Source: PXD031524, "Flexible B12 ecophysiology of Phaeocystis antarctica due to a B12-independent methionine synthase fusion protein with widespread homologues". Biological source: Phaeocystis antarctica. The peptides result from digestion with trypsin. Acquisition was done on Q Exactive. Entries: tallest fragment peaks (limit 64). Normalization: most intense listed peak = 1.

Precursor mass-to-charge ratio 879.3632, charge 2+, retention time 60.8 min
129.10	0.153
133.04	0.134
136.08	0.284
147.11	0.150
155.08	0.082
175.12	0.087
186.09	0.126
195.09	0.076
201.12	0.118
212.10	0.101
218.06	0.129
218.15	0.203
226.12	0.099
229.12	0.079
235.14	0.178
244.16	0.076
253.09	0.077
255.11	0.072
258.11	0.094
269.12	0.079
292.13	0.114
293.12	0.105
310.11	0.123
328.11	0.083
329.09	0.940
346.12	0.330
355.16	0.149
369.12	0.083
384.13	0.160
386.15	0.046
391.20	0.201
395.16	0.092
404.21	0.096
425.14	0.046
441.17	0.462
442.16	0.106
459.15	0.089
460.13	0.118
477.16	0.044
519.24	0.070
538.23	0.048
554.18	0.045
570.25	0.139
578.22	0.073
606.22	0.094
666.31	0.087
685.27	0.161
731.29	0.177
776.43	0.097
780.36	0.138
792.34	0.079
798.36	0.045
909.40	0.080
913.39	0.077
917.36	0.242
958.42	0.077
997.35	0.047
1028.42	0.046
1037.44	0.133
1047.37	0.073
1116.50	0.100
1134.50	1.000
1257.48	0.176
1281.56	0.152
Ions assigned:
* 129.10 = y1-H2O
* 133.04 = imm. C(cam)
* 147.11 = y1
* 155.08 = int. PG
* 186.09 = b2
* 201.12 = y2-NH3
* 218.06 = int. GC(+57.02)
* 218.15 = y2
* 226.12 = int. PGA
* 258.11 = int. GAE
* 328.11 = b3-H2O
* 329.09 = b3-NH3
* 346.12 = b3
* 355.16 = int. PGAE
* 404.21 = y4
* 459.15 = b4-H2O
* 460.13 = b4-NH3
* 477.16 = b4
* 519.24 = y5
* 606.22 = b5-H2O
* 666.31 = y6
* 780.36 = y7
* 909.40 = y8
* 1037.44 = y10
* 1116.50 = y11-H2O
* 1134.50 = y11
* 1281.56 = y12
Plausible peptides: {"QGC(+57.02)MFPGAENFDADAK": "99%"}
Modifications: carbamidomethylation on C3
Chemical formula: C74H108N20O26S2
Monoisotopic mass: 1756.7185 Da
Precursor error: -3.8 ppm
Matched intensity: 54%
Organism: Phaeocystis antarctica
Precursor neutral mass: 1756.712 Da
Order taken from the database: Q1-G2, G7-A8, A13-D14
Probably mixed in: VYQESGGAPGGGGDFGGDDDLDGHDEL, charge 3, m/z 879.36; its peaks: b3 391.20, y5 570.25, y6 685.27, y7 798.36, y8 913.39, y12 1257.48